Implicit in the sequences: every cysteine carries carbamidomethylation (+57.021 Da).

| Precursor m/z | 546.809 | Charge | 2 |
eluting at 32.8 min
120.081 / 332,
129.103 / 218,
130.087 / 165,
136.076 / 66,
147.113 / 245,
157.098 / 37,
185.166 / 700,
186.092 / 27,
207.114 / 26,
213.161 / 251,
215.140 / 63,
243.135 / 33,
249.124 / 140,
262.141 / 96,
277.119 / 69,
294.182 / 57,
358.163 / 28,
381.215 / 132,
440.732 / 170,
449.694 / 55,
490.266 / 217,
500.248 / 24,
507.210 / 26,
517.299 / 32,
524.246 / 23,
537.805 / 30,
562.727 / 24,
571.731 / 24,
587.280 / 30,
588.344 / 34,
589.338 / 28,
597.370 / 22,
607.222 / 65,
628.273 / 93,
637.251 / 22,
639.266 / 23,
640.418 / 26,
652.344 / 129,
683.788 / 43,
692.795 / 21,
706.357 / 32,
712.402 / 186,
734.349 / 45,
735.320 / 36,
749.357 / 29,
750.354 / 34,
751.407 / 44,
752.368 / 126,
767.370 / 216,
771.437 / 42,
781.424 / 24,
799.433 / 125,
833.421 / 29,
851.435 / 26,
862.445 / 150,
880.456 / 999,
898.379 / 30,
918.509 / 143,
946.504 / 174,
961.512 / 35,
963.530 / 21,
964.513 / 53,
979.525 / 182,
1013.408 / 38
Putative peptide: LVIDRDSFK (99%)
Mods: none; Formula: C49H81N13O15; Share of listed intensity explained: 75%; Neutral mass: 1091.603 Da; Stretches of unproven order: none
Ions assigned: immonium F (120.08), y1-H2O (129.10), y1-NH3 (130.09), y1 (147.11), a2 (185.17), b2 (213.16), y2 (294.18), y3 (381.22), y7++ (440.73), y8++ (490.27), int(IDRD) (500.25), prec-H2O++ (537.81), b5 (597.37), y5 (652.34), b6 (712.40), y6-H2O (749.36), y6 (767.37), a7 (771.44), b7-H2O (781.42), b7 (799.43), y7-H2O (862.45), y7 (880.46), a8 (918.51), b8 (946.50), y8-H2O (961.51), y8 (979.53)

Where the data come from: Organism: Homo sapiens. Fragmentation type: HCD.